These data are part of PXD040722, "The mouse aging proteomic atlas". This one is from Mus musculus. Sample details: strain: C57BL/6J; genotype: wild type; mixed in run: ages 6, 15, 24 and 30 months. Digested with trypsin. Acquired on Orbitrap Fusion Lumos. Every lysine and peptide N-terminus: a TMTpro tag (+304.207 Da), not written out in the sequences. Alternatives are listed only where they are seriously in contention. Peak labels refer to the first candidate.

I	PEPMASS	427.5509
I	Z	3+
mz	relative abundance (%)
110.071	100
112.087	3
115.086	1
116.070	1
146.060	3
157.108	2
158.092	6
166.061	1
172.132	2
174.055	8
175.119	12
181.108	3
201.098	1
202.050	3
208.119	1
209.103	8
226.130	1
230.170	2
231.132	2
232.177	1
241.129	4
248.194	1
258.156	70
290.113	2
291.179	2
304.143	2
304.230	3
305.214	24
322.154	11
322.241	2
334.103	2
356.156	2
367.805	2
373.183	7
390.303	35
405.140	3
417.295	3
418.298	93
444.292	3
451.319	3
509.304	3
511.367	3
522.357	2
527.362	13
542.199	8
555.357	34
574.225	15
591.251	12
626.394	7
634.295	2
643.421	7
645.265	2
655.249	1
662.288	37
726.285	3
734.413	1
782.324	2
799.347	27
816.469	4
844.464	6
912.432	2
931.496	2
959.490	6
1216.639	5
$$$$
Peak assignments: 110.071 [imm H], 112.087 [imm R-17], 157.108 [y1-18], 158.092 [y1-17], 175.119 [y1], 181.108 [int(HA-28)], 209.103 [int(HA)], 258.156 [y2-64], 290.113 [int(AW(diox))], 304.143 [y2-18], 305.214 [intact tag], 322.154 [y2], 334.103 [int(W(diox)D)], 373.183 [y3-64], 390.303 [a1], 405.140 [int(AW(diox)D)], 418.298 [b1], 527.362 [a2], 542.199 [int(HAW(diox)D)], 555.357 [b2], 591.251 [y4-64], 626.394 [b3], 655.249 [y4], 662.288 [y5-64], 726.285 [y5], 799.347 [y6-64], 816.469 [a4], 844.464 [b4], 931.496 [a5], 959.490 [b5]
Putative peptide: IHAW(diox)DM(ox)R (probable, 90%)
Chemical formula: C49[13C]7H86N14[15N]2O16S | Mass error: +0.4 ppm | Explained intensity: 85% | Backbone bonds with an ion: 6 of 6 | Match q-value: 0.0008 | Source protein: Thimet oligopeptidase (Thop1, Q8C1A5) | Taxon: Mus musculus | Observed mass: 1279.631 Da | Stretches of unproven order: none